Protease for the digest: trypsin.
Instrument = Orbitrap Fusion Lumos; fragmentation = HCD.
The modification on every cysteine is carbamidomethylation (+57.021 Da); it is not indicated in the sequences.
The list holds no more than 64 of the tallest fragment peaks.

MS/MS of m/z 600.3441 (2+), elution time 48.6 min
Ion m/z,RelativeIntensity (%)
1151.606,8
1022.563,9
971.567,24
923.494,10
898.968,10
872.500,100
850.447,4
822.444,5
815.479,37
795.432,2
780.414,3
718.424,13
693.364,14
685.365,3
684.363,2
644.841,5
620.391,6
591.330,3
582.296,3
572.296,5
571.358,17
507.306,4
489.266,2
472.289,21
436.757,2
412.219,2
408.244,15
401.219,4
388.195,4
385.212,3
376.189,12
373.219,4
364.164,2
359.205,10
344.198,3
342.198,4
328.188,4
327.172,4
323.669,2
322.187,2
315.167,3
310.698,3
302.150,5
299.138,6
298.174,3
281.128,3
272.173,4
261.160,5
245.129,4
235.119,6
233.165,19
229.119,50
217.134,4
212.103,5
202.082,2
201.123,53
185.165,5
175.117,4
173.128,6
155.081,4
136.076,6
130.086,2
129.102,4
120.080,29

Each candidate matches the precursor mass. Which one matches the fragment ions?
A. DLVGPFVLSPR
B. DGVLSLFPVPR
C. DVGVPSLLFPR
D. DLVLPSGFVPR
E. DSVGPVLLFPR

DLVGPFVLSPR, candidate A. Matched b and y fragment ions: 14 for A, 5 for B, 2 for C, 7 for D and 2 for E.

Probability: 0.99
Identified fragments:
y1 +R: 175.117
y2 +P: 272.173
y3 +S: 359.205
y4 +L: 472.289
y5 +V: 571.358
y6 +F: 718.424
y7 +P: 815.479
y7^2: 408.244
y8 +G: 872.500
y8^2: 436.757
y9 +V: 971.567
b2 +DL: 229.119
b3 +V: 328.188
b4 +G: 385.212
a2: 201.123
internal GP: 155.081
internal PF-CO: 217.134
internal PF: 245.129
internal GPF: 302.150
internal PFV: 344.198
internal VGPF: 401.219
imm F: 120.080